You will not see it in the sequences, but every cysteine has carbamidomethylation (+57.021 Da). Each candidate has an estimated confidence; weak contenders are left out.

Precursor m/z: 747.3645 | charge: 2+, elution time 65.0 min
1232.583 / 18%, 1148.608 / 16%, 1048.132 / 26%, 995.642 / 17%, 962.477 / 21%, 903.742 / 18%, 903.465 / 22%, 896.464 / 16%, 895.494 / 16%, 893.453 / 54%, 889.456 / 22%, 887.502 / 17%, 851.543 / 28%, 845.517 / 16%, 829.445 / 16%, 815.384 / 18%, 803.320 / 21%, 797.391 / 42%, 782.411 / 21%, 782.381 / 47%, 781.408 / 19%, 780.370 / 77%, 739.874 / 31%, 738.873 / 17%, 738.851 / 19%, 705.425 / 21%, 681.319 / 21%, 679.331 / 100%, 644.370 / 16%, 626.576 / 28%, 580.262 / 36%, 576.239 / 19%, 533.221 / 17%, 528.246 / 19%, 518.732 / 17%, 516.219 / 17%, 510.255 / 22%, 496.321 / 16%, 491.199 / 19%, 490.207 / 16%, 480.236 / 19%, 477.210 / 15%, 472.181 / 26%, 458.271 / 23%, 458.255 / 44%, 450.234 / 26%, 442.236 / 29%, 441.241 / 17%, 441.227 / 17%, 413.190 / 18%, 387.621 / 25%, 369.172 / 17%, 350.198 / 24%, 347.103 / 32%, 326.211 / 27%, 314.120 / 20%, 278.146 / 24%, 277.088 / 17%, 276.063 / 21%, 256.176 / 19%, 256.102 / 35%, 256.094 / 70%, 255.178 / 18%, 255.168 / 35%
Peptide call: (+27.99)-LLADCITVCAAMK (probable, 85%)
PTMs: formylation on the N-terminus; Calculated mass: 1492.7088 Da; Bond coverage: 7 of 12; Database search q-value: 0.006; Neutral mass: 1492.714 Da
Matched peaks: 580.26 = y5, 679.33 = y6, 780.37 = y7, 893.45 = y8, 255.17 = b2, 326.21 = b3, 441.24 = b4, 815.38 = b7, 518.73 = y9-NH3²⁺, 576.24 = y10-NH3²⁺, 797.39 = b7-H2O, 896.46 = b8-H2O, 738.85 = precursor-NH3²⁺, 347.10 = internal ADC

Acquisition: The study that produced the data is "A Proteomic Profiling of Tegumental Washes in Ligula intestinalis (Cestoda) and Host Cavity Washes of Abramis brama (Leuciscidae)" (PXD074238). Sample details: extract: PBS wash with protease inhibitors. Digestion of the proteins employed trypsin. Instrument of acquisition: timsTOF Pro.